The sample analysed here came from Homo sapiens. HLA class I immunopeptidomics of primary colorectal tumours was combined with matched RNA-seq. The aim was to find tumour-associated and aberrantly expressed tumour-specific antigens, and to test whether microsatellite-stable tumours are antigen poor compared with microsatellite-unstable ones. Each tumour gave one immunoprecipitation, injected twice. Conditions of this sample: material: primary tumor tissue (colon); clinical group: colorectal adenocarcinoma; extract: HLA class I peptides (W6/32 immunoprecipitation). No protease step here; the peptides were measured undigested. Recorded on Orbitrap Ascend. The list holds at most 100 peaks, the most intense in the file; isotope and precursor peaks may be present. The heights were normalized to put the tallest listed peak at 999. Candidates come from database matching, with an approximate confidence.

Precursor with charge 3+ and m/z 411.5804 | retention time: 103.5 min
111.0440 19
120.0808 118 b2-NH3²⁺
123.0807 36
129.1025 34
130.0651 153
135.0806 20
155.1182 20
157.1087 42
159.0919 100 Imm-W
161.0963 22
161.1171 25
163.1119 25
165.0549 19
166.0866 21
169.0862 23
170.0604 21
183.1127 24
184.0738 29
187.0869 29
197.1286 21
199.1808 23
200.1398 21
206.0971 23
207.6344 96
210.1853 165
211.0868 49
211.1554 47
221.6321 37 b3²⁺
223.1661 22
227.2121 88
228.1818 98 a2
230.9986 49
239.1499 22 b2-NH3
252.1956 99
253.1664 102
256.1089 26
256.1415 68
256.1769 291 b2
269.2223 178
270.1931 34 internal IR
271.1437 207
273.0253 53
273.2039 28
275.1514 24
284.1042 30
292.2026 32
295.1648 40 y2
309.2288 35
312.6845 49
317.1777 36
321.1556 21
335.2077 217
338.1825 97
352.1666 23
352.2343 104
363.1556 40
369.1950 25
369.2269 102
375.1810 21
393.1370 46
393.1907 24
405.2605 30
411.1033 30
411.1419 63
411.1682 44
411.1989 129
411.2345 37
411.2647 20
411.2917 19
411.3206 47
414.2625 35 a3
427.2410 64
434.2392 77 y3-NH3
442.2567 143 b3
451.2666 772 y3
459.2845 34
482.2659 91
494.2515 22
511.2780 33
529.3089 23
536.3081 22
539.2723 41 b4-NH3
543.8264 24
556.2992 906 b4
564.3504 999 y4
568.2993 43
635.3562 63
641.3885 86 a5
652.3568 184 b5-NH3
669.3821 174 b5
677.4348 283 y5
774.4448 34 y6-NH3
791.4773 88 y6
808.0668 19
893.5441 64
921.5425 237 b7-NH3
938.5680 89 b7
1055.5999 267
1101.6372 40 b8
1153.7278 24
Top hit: RVWNLIRYI (very high, 99%)
Modified residues: none; Molecular formula: C59H93N17O12; Intensity explained: 55%; Organism: Homo sapiens; Neutral mass: 1231.719 Da